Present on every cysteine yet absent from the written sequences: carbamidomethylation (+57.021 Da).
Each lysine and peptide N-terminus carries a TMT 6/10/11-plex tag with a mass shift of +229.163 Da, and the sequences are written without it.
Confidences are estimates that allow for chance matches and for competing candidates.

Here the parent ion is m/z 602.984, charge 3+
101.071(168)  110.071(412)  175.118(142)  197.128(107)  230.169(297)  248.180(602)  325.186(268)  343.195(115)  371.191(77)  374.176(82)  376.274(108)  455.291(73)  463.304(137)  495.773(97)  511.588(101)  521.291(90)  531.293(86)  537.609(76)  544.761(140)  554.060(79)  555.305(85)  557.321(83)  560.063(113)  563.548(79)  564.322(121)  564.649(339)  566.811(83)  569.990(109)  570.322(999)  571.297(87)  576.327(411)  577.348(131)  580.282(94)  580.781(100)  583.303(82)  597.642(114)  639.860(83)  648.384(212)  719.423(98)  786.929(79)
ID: RS(ph)HGLNNAANSK
Probability: 99%
Modified residues: phosphorylation on S2 | Calculated monoisotopic mass: 1805.9303 Da | Explained intensity: 51% | Cleavages seen: 6 of 11 | Organism: Danio rerio | Neutral mass: 1805.930 Da
Peak identities:
376.274: y1
463.304: y2
577.348: y3
648.384: y4
719.423: y5
374.176: b4(2+)
544.761: b7(2+)
580.282: b8(2+)
455.291: b2-98
325.186: b4-98(2+)
495.773: b7-98(2+)
531.293: b8-98(2+)
566.811: b9-98(2+)
570.322: precursor-98(3+)
110.071: imm. H
230.169: whole tag
580.781: b8(2+) M+1

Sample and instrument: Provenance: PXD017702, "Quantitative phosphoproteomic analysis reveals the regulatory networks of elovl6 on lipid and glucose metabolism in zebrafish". The sample was sourced from Danio rerio. Conditions of this sample: material: liver; extract: IMAC phosphopeptide enrichment; tmt mix: wild type and elovl6 knockout livers. The proteins had been digested by trypsin. Mass spectrometer: Q Exactive Plus. Fragmentation method: HCD.